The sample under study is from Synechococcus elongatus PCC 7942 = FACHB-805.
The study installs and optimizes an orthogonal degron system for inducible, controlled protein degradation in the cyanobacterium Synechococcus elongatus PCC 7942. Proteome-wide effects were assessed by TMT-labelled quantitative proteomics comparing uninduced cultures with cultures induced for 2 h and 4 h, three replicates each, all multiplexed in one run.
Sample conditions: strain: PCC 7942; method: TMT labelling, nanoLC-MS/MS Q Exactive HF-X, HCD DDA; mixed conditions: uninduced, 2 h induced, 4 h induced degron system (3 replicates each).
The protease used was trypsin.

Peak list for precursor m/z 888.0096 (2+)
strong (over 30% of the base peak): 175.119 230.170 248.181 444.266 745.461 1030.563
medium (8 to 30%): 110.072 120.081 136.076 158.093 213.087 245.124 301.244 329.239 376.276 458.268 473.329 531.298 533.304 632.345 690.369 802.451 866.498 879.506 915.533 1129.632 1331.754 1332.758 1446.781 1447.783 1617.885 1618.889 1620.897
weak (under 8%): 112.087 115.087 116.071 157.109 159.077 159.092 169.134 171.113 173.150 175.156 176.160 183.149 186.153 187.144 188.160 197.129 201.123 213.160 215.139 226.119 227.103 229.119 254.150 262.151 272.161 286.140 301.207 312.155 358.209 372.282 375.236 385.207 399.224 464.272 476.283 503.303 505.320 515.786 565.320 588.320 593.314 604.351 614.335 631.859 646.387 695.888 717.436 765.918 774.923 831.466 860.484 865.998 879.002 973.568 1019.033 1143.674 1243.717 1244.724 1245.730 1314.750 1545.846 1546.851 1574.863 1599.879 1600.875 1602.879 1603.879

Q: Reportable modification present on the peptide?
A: Yes, modified as follows: a TMT 6/10/11-plex tag on the N-terminus.

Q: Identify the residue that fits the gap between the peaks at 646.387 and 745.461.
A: Difference 99.074, in line with valine (V) (residue mass 99.068).

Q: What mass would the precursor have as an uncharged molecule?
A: Multiplying (m/z − 1.00728) by 2 gives a neutral mass of 1774.005 Da.

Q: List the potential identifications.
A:
- (tmt)-VDSTLGLDVIGTLSR [0.99]

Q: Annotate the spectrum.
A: 112.087 is Imm-R-NH3; 157.109 is y1-H2O; 158.093 is y1-NH3; 159.077 is internal GT; 171.113 is internal LG; 175.119 is y1; 187.144 is internal TL-CO; 197.129 is internal TL-H2O; 201.123 is internal LS; 213.160 is internal VI; 215.139 is internal TL; 229.119 is internal LD; 230.170 is intact tag; 245.124 is y2-NH3; 254.150 is internal TLG-H2O; 262.151 is y2; 272.161 is internal TLG; 286.140 is internal GLD; 301.244 is a1; 329.239 is b1; 358.209 is y3-NH3; 375.236 is y3; 385.207 is internal GLDV; 399.224 is internal LGLD; 444.266 is b2; 458.268 is y4-H2O; 476.283 is y4; 503.303 is a3; 531.298 is b3; 533.304 is y5; 604.351 is a4; 614.335 is b4-H2O; 632.345 is b4; 646.387 is y6; 745.461 is y7; 802.451 is b6; 860.484 is y8; 879.002 is p-H2O^2; 915.533 is b7; 973.568 is y9; 1030.563 is b8; 1129.632 is b9; 1143.674 is y11; 1244.724 is y12; 1245.730 is y12 M+1; 1331.754 is y13; 1446.781 is y14; 1447.783 is y14 M+1